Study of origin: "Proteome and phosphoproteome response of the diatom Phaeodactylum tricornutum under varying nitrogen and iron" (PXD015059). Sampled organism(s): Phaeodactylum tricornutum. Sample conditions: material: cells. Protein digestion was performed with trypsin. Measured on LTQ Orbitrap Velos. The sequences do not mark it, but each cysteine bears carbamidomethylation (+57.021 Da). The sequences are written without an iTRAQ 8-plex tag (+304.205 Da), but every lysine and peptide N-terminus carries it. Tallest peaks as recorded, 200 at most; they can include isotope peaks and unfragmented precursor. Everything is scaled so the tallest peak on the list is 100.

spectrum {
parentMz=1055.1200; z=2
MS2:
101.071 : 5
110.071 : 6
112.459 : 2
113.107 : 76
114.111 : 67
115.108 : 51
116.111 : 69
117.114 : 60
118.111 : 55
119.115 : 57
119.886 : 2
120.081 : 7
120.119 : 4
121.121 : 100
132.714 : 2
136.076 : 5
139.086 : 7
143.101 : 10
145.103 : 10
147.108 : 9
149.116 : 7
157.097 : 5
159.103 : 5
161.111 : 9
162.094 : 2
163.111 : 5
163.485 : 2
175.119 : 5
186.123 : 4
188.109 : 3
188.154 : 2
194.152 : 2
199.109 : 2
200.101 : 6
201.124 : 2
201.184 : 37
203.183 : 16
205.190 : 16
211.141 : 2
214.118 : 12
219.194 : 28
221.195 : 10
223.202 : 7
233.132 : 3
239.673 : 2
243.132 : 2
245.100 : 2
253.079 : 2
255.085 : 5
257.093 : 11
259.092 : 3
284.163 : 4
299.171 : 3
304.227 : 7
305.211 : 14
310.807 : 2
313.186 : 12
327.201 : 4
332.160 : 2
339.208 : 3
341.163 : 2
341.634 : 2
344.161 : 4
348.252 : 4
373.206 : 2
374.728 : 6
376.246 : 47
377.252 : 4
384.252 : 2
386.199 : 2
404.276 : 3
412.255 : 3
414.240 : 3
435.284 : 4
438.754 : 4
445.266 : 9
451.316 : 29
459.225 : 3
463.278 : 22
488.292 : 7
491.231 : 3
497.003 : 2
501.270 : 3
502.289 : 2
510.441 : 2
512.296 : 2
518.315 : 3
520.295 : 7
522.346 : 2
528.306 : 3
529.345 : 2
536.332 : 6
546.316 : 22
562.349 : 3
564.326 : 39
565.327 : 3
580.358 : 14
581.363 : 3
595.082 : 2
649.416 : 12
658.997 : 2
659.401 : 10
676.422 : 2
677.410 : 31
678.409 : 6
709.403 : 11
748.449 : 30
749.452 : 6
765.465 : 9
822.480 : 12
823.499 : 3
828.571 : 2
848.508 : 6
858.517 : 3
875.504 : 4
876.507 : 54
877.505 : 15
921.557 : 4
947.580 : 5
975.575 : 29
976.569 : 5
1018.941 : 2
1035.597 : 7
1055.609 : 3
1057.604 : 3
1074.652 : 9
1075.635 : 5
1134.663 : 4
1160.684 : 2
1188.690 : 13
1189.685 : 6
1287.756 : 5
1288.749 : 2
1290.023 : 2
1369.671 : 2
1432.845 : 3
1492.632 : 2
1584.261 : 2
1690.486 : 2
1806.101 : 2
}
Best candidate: ASTIAQVVNVLEEK (prob. 0.99)
Modifications: only the fixed ones | Calculated monoisotopic mass: 2108.2302 Da | Mass error: -2.3 ppm | Bond coverage: 13 of 13 | Protein match: ATP synthase subunit alpha, chloroplastic (atpA, A0T0F1) | Organism: Phaeodactylum tricornutum
Fragment annotation: 121.121 reporter, 113.107 reporter, 116.111 reporter, 114.111 reporter, 117.114 reporter, 119.115 reporter, 118.111 reporter, 876.507 b6, 115.108 reporter, 376.246 b1, 564.326 b3, 677.410 b4, 748.449 b5, 975.575 b7, 451.316 y1, 463.278 b2, 546.316 b3-H2O, 877.505 b6 isotope, 305.211 tag ion, 580.358 y2, 1188.690 b9, 313.186 internal-IAQ, 649.416 a4, 214.118 internal-VN, 822.480 y4, 709.403 y3, 659.401 b4-H2O, 1074.652 b8, 445.266 b2-H2O, 1035.597 y6, 1189.685 b9 isotope, 848.508 a6, 749.452 b5 isotope, 536.332 a3, 200.101 internal-AQ, 678.409 b4 isotope, 1287.756 b10, 947.580 a7, 101.071 Q immonium, 186.123 internal-VN-CO, 327.201 internal-QVV, 348.252 a1, 921.557 y5, 435.284 a2, 377.252 b1 isotope, 1134.663 y7, 120.119 reporter, 299.171 internal-AQV, 412.255 internal-IAQV, 565.327 b3 isotope, 1057.604 b8-NH3, 562.349 y2-H2O, 259.092 internal-EE, 581.363 y2 isotope, 1432.845 y10, 1288.749 b10 isotope, 243.132 internal-LE, 373.206 internal-STIA, 1160.684 a9